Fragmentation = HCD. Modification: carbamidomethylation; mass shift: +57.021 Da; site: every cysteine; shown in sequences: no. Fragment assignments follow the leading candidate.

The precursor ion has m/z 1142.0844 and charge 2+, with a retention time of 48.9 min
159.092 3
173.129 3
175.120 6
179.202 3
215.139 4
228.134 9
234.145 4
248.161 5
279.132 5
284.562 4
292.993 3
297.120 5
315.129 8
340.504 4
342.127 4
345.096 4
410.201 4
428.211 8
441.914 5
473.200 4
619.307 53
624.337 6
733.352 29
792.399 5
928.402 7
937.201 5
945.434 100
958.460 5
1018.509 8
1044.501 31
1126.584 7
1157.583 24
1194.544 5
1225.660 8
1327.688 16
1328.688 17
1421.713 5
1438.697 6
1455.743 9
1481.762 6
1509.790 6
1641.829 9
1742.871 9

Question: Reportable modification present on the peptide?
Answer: The answer is no.

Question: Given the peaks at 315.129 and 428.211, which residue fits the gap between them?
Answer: Gap: 113.082 | Match: leucine or isoleucine (L/I) | Residue mass: 113.084

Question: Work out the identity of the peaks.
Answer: 159.092 [Imm-W] | 215.139 [LT internal] | 228.134 [NL internal] | 297.120 [b3-H2O] | 315.129 [b3] | 410.201 [b4-H2O] | 428.211 [b4] | 473.200 [PPYD internal] | 619.307 [y5] | 624.337 [b6-H2O] | 733.352 [y6] | 928.402 [y8-NH3] | 945.434 [y8] | 1044.501 [y9] | 1126.584 [b10] | 1157.583 [y10] | 1327.688 [y12] | 1328.688 [y12 13C] | 1438.697 [y13-NH3] | 1455.743 [y13] | 1641.829 [y14] | 1742.871 [y15]

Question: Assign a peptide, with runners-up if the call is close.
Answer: EANLLTWQGLIVPDNPPYDK (high)

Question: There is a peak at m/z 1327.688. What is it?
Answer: m/z 1327.688 is identified as y12, representing the last 12 residues (GLIVPDNPPYDK), charge 1+.

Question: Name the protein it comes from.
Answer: Ubiquitin-conjugating enzyme E2 L3 (UBE2L3, P68036), residues 29 to 48.

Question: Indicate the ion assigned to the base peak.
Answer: What appears at m/z 945.434 is y8, namely the last 8 residues (PDNPPYDK), charge 1+.